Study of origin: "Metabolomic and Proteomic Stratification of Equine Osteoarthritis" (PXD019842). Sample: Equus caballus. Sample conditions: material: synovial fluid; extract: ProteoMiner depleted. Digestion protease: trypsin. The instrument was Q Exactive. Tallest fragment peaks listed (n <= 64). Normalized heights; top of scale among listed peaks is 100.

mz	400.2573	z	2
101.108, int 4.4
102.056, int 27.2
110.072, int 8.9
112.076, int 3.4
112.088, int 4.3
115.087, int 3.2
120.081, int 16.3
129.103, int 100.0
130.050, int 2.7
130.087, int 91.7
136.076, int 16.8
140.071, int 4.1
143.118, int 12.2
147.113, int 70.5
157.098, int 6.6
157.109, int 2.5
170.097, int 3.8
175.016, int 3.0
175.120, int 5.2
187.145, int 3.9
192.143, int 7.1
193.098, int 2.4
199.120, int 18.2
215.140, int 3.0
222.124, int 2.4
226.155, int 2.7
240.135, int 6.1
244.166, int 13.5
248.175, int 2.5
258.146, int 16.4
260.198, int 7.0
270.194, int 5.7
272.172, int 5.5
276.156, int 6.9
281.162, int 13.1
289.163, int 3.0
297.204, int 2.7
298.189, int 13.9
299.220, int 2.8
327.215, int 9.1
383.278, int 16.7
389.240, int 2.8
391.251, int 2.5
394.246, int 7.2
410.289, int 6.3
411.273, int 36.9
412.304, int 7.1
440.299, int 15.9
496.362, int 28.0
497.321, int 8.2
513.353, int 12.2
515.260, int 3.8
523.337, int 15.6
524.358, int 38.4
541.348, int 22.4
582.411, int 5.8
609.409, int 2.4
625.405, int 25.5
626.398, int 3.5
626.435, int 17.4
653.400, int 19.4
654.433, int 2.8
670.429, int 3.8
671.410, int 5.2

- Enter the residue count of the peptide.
  Residues: 7.

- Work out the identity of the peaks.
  {"y1": 147.113, "y2": 276.156, "y3": 389.240, "y6": 671.410, "b4": 411.273, "b5": 524.358, "b6": 653.400, "y1-H2O": 129.103, "y1-NH3": 130.087, "y2-H2O": 258.146, "b4-NH3": 394.246, "a1": 101.108, "a4": 383.278, "a5": 496.362, "a6": 625.405, "parent-H2O^2": 391.251, "immonium E": 102.056}

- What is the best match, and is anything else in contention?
  KKGPLEK (85%); alternatively something unlisted (15%)

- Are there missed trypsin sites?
  Yes, 2: after K1 and K2.

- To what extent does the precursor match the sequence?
  Calculated m/z 400.2554 implies an error of +4.6 ppm.

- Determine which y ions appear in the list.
  y1, y2, y3 and y6.